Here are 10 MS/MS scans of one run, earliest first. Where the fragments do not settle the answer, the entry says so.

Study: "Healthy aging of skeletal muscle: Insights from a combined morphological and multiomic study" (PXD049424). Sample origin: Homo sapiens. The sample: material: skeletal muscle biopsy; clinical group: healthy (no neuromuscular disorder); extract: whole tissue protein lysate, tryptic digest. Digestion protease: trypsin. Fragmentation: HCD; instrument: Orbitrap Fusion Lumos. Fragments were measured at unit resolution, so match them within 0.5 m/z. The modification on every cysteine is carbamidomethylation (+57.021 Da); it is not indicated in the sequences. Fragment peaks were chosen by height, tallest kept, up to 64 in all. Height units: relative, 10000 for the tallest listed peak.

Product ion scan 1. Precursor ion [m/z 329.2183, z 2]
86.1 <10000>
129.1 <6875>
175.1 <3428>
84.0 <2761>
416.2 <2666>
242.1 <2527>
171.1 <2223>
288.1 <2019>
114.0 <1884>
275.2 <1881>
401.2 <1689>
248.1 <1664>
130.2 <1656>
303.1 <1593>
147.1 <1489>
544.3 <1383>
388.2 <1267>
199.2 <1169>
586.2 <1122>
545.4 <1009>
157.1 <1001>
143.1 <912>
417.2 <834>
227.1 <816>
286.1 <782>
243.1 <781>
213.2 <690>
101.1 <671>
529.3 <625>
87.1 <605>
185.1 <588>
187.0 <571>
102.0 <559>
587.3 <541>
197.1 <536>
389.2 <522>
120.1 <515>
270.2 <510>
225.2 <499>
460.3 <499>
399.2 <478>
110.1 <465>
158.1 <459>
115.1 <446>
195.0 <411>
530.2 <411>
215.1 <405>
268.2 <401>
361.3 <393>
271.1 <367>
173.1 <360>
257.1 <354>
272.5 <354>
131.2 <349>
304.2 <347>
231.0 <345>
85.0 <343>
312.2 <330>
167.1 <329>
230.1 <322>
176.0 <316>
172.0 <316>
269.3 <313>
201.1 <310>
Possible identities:
1. IGALGVK 0.70
Identified fragments:
* 147.1 = y1
* 303.1 = y3
* 416.2 = y4
* 544.3 = y6
* 171.1 = b2
* 242.1 = b3
* 129.1 = y1-H2O
* 286.1 = y3-NH3
* 399.2 = y4-NH3
* 143.1 = a2
* 417.2 = y4 isotope

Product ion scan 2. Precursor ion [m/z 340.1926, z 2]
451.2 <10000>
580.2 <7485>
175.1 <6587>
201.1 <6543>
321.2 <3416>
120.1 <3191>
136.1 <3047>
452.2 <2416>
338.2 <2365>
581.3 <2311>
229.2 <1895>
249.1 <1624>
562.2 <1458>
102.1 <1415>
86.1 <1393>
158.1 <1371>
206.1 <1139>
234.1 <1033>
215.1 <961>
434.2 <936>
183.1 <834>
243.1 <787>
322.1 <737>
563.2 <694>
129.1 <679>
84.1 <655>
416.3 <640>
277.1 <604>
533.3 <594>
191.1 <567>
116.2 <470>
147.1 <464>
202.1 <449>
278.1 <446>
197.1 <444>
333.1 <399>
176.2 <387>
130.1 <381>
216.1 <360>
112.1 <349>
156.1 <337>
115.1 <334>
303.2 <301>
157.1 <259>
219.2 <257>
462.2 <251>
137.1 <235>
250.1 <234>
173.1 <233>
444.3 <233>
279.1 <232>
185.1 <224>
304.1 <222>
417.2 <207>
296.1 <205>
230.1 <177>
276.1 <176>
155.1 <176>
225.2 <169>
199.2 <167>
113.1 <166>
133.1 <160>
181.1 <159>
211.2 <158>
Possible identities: unassigned

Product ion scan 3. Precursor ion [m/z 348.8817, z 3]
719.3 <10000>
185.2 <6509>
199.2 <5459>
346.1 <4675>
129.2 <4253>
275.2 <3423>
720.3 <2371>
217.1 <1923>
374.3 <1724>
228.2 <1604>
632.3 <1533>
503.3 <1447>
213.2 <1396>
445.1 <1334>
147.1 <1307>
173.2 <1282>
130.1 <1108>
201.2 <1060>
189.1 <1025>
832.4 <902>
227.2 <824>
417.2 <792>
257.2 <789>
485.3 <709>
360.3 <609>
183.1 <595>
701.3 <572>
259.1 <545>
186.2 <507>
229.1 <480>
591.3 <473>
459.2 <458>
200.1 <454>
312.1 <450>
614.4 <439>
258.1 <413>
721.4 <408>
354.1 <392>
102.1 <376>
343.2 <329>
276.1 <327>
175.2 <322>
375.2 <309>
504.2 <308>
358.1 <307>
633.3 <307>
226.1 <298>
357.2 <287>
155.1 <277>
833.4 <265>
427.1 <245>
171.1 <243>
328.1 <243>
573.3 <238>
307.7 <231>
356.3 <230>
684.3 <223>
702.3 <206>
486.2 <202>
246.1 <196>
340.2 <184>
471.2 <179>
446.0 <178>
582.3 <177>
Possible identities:
1. VLISEEVKK 0.99
Mods: none | Error: +0.6 ppm | Species: Homo sapiens
Identified fragments:
* 147.1 = y1
* 275.2 = y2
* 374.3 = y3
* 503.3 = y4
* 632.3 = y5
* 719.3 = y6
* 360.3 = y6++
* 832.4 = y7
* 213.2 = b2
* 129.2 = y1-H2O
* 257.2 = y2-H2O
* 356.3 = y3-H2O
* 357.2 = y3-NH3
* 485.3 = y4-H2O
* 614.4 = y5-H2O
* 701.3 = y6-H2O
* 185.2 = a2
* 375.2 = y3 isotope
* 486.2 = y4-H2O isotope
* 504.2 = y4 isotope
* 633.3 = y5 isotope
* 720.3 = y6 isotope
* 833.4 = y7 isotope

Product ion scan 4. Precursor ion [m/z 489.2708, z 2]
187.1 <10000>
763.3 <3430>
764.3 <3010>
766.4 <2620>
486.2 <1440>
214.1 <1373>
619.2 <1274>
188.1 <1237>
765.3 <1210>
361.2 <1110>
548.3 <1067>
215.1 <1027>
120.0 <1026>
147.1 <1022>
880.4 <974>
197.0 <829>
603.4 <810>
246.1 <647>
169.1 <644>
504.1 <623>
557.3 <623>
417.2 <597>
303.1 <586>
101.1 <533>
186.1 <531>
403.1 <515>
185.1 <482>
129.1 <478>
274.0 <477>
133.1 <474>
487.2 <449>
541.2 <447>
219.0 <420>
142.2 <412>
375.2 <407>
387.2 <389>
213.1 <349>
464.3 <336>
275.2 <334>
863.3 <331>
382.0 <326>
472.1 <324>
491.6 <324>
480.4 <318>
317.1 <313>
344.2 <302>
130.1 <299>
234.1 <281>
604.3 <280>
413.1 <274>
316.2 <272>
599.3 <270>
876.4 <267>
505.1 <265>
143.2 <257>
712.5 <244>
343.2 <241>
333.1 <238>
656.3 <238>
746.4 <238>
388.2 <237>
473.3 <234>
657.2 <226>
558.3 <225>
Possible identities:
1. TICIETIK 0.90
Mods: only the fixed ones | Error: +0.7 ppm | Species: Homo sapiens
Identified fragments:
* 147.1 = y1
* 361.2 = y3
* 603.4 = y5
* 763.3 = y6
* 876.4 = y7
* 215.1 = b2
* 375.2 = b3
* 129.1 = y1-H2O
* 343.2 = y3-H2O
* 344.2 = y3-NH3
* 746.4 = y6-NH3
* 197.0 = b2-H2O
* 599.3 = b5-H2O
* 187.1 = a2
* 604.3 = y5 isotope

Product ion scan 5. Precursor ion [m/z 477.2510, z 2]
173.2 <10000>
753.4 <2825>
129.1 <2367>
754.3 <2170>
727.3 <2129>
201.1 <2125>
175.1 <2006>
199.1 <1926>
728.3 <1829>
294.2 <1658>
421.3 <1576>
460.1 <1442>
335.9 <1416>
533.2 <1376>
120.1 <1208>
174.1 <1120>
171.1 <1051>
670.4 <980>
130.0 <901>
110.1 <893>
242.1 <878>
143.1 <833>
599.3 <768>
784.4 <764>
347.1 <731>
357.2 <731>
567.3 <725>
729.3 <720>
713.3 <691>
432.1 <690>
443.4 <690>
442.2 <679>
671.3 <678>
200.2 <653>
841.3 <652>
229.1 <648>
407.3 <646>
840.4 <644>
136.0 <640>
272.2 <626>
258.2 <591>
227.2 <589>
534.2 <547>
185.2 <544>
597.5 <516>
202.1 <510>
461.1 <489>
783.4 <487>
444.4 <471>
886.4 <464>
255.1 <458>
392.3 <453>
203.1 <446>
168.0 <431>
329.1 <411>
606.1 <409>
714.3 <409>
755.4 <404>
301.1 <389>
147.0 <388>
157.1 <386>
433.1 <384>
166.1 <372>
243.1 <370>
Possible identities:
1. SLGSSDLKF 0.75
Identified fragments:
* 166.1 = y1
* 294.2 = y2
* 407.3 = y3
* 753.4 = y7
* 201.1 = b2
* 258.2 = b3
* 432.1 = b5
* 173.2 = a2
* 120.1 = immonium F

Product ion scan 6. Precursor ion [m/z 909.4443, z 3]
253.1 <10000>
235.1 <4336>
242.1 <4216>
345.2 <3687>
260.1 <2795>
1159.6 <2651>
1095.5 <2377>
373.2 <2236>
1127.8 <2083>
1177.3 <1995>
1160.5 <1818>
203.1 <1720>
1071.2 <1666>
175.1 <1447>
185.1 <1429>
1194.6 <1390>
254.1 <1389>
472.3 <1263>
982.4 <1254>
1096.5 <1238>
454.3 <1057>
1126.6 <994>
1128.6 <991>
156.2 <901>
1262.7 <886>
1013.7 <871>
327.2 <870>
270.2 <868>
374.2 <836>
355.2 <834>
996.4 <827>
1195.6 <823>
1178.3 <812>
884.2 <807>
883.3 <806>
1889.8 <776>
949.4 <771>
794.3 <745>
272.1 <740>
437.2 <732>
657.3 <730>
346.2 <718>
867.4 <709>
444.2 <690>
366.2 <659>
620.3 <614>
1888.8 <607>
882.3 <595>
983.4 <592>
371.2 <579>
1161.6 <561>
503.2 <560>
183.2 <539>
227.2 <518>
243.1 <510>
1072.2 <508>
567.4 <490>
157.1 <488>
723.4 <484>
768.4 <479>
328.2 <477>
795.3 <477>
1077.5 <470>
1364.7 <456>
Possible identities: unidentified

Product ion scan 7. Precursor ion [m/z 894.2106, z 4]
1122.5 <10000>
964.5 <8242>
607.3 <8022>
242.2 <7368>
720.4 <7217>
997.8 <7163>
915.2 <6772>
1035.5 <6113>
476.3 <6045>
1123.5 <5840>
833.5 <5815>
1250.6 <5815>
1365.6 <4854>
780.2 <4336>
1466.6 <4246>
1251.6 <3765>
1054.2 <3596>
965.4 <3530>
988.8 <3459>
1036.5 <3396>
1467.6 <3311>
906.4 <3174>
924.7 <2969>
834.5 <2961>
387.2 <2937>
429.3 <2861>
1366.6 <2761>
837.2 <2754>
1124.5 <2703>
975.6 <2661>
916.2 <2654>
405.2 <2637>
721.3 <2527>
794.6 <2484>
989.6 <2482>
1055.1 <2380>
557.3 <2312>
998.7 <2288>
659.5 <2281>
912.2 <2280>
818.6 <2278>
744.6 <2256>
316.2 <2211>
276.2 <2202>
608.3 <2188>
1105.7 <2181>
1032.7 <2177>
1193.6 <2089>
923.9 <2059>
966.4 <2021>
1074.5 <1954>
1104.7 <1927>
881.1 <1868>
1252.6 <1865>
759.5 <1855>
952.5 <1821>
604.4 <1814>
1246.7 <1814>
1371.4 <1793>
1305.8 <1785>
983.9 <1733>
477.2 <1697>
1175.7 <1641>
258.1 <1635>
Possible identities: none found

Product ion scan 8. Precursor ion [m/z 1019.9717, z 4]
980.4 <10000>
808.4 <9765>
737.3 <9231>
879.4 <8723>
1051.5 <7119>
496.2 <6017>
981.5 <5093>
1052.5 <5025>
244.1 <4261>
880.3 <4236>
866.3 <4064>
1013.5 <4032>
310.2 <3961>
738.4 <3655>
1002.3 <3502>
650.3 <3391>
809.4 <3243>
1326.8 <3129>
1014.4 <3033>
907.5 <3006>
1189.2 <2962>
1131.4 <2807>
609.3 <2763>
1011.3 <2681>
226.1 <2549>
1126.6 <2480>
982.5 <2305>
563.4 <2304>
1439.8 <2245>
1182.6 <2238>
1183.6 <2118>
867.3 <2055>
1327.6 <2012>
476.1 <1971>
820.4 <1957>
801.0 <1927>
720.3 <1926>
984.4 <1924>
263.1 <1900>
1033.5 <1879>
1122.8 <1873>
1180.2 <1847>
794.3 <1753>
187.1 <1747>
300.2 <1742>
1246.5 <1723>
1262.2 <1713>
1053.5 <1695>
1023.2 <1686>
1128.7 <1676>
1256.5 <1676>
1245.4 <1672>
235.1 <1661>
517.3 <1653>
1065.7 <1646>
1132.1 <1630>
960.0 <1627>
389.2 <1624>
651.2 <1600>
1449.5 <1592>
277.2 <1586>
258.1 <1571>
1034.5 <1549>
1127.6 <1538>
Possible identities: no reliable match

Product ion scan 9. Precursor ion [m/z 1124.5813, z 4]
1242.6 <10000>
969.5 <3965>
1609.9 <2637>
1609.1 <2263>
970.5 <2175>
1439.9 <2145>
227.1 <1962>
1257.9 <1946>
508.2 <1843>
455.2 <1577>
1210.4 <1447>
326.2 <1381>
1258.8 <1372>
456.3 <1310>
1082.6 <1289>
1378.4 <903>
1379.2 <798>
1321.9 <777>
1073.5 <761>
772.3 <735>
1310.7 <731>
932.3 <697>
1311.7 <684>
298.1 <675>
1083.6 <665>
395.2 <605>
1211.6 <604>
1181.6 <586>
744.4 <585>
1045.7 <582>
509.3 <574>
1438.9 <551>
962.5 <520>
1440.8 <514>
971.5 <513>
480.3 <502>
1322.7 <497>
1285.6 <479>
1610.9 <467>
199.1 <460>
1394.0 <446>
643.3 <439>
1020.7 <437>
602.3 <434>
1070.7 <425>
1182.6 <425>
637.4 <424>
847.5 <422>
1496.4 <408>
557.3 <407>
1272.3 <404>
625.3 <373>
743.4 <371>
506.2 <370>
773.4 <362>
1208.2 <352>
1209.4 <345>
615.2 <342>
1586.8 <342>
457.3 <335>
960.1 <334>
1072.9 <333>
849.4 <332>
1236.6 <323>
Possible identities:
1. GIFPEVEPPEAIPEIPEHPPTEEFEVFKEVIPEGETPIVK 0.90
Mods: none | Error: +4.2 ppm | Species: Homo sapiens
Identified fragments:
* 456.3 = y4
* 557.3 = y5
* 743.4 = y7
* 969.5 = y9
* 1082.6 = y10
* 1181.6 = y11
* 1310.7 = y12
* 1045.7 = y18++
* 1257.9 = y22++
* 1609.1 = y28++
* 643.3 = b6
* 772.3 = b7
* 625.3 = b6-H2O
* 457.3 = y4 isotope
* 773.4 = b7 isotope
* 970.5 = y9 isotope
* 1083.6 = y10 isotope
* 1182.6 = y11 isotope
* 1311.7 = y12 isotope

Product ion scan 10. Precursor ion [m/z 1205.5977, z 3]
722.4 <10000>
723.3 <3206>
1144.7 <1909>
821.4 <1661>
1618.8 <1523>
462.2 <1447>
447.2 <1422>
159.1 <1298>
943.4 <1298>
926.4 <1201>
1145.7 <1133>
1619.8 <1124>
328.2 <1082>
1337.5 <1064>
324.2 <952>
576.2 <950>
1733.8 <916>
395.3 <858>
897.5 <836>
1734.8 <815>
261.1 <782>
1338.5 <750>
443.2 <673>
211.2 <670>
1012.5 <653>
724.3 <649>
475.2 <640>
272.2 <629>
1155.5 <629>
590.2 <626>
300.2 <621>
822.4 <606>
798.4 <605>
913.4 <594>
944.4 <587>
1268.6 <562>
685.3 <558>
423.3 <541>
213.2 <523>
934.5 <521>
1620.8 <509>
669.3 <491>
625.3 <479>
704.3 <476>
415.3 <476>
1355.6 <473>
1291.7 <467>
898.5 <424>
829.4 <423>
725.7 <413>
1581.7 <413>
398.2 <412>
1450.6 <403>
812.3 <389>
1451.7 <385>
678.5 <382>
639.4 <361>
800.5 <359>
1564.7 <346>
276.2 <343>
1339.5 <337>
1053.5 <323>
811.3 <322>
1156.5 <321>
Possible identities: unassigned